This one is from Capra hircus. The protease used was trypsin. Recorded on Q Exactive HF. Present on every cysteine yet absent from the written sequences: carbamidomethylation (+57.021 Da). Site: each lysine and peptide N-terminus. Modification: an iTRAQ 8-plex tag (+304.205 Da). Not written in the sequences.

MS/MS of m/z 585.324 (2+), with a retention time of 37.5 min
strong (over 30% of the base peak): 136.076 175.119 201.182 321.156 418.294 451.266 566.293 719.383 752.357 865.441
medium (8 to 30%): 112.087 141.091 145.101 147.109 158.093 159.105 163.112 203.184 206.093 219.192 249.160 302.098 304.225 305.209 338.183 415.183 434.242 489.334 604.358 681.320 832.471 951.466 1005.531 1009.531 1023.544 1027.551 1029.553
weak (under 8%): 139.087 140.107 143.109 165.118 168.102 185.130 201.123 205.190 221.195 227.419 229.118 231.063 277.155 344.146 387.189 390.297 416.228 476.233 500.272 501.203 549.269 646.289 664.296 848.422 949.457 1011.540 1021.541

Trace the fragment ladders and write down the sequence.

A neutral mass of 1168.633 Da follows from the precursor at m/z 585.324 with charge 2+.

For the y series, read from the C-terminus and start from water plus a proton (19.018):
y1 175.119: +156.101 = R
y2 338.183: +163.064 = Y
y3 451.266: +113.083 = L/I
y4 566.293: +115.027 = D
y5 681.320: +115.027 = D
y6 752.357: +71.037 = A
MH+ exceeds the last y ion by 417.28, corresponding to L/I with the terminal +304.21

b ions, from the N-terminus, starting at a proton (1.007):
b1 418.294: +417.287 = L/I with the terminal +304.21
b2 489.334: +71.040 = A
b3 604.358: +115.024 = D
b4 719.383: +115.025 = D
b5 832.471: +113.088 = L/I
From the end of the b ladder to the whole peptide (MH+, less water): 319.16 = perhaps R + Y (order unknown)

With a calculated mass of 1168.639 Da, LADDLYR is the matched peptide. The masses do not tell L from I, so that choice is not read from the ladders.

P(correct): 0.99
Assignments: 175.119 -> y1+; 338.183 -> y2+; 451.266 -> y3+; 566.293 -> y4+; 681.320 -> y5+; 752.357 -> y6+; 418.294 -> b1+; 489.334 -> b2+; 604.358 -> b3+; 719.383 -> b4+; 832.471 -> b5+; 158.093 -> y1-NH3+; 321.156 -> y2-NH3+; 434.242 -> y3-NH3+; 549.269 -> y4-NH3+; 664.296 -> y5-NH3+; 390.297 -> a1+; 201.123 -> int. DL-CO; 229.118 -> int. DL; 231.063 -> int. DD; 249.160 -> int. LY-CO; 277.155 -> int. LY; 302.098 -> int. ADD; 344.146 -> int. DDL; 415.183 -> int. ADDL; 112.087 -> immonium R-NH3; 136.076 -> immonium Y